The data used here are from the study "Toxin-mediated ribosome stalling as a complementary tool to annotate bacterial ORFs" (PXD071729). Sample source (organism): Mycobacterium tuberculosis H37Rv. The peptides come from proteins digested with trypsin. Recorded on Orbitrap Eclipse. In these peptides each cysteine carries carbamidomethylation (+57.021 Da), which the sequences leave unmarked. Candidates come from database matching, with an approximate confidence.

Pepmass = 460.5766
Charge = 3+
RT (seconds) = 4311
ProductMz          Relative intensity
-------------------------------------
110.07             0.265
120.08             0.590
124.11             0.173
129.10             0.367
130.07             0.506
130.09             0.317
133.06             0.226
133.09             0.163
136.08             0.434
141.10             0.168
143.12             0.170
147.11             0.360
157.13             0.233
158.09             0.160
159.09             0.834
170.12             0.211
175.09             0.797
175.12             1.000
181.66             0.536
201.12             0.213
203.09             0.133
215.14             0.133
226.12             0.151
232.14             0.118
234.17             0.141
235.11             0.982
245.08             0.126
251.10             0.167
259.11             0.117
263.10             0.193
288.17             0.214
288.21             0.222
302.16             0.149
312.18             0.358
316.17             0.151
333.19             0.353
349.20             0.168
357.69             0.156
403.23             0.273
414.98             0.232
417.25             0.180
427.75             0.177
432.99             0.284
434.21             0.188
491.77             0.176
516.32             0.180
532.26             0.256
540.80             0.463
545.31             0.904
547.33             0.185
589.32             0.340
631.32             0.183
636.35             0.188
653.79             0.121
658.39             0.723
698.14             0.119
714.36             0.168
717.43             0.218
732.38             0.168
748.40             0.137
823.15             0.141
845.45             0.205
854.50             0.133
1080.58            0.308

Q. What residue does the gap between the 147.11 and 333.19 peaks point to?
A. The match is tryptophan (W): gap 186.08, residue mass 186.08.

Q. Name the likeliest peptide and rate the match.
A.
1. MAPPEHAVTLWK: 99%

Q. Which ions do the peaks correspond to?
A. 147.11 is y1 +K, 333.19 is y2 +W, 547.33 is y4 +TL, 717.43 is y6 +AV, 854.50 is y7 +H, 427.75 is y7(2+), 1080.58 is y9 +PE, 540.80 is y9(2+), 589.32 is y10(2+) +P, 203.09 is b2 +MA, 129.10 is y1-H2O, 130.09 is y1-NH3, 316.17 is y2-NH3, 175.09 is a2, 631.32 is internal PPEHAV, 110.07 is H immonium, 159.09 is W immonium

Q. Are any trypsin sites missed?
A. There are none.